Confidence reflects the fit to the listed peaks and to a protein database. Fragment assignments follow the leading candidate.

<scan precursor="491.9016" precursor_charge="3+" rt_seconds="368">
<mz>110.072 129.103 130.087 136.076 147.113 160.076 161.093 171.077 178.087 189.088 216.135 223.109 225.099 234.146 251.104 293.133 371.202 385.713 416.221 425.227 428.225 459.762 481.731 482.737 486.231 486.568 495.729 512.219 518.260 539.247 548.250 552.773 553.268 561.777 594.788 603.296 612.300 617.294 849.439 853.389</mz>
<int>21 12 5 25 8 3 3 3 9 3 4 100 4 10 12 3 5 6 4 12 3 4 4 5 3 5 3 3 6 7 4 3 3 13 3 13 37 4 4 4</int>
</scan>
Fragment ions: 147.113 y1 +K | 234.146 y2 +S | 371.202 y3 +H | 849.439 y7 | 425.227 y7 2+ | 482.737 y8 2+ +D | 518.260 y9 2+ +A | 561.777 y10 2+ +S | 612.300 y11 2+ +T | 251.104 b2 +SY | 129.103 y1-H2O | 130.087 y1-NH3 | 216.135 y2-H2O | 416.221 y7-H2O 2+ | 552.773 y10-H2O 2+ | 553.268 y10-NH3 2+ | 603.296 y11-H2O 2+ | 223.109 a2 | 486.231 parent-NH3 3+ | 161.093 internal TS-CO | 171.077 internal TS-H2O | 189.088 internal TS | 225.099 internal HS | 110.072 imm. H | 136.076 imm. Y | 486.568 parent-NH3 3+ 13C
Assignment: SYTSADGQRHHSK (99%)
Modified residues: none | Molecular formula: C60H92N22O22 | Protein match: 7-dehydrocholesterol reductase (DHCR7, Q9UBM7) | Position in protein: 381-393 | Protein's organism: Homo sapiens | Residues the ladder does not order: S1-Y2, G7-H10

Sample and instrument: Taxon: Homo sapiens. Experimental condition: method: Q Exactive, LC-MS/MS. For these spectra the fragmentation method was HCD.